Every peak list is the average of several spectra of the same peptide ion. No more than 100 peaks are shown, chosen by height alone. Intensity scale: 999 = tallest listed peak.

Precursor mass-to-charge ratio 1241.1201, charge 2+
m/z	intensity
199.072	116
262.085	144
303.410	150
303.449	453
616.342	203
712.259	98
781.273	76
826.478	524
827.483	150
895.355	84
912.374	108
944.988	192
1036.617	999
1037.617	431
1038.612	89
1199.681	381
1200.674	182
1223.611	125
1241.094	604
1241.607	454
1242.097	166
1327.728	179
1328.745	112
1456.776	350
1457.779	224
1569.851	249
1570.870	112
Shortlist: {"M[+15.9949]NSSFESLIEQYPLPIAEQLR": "90%"}
Mods: oxidation on M1
Chemical formula: C110H173N27O36S
Backbone bonds with an ion: 9 of 20
Marked peaks:
262.085 b2
616.342 y5
712.259 b6
781.273 b7-H2O
826.478 y7
827.483 y7 iso1
895.355 b8-NH3
912.374 b8
1036.617 y9
1037.617 y9 iso1
1038.612 y9 iso2
1199.681 y10
1200.674 y10 iso1
1327.728 y11
1328.745 y11 iso1
1456.776 y12
1457.779 y12 iso1
1569.851 y13
1570.870 y13 iso1

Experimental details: The origin of the sample is Escherichia coli. The fragmentation method was HCD.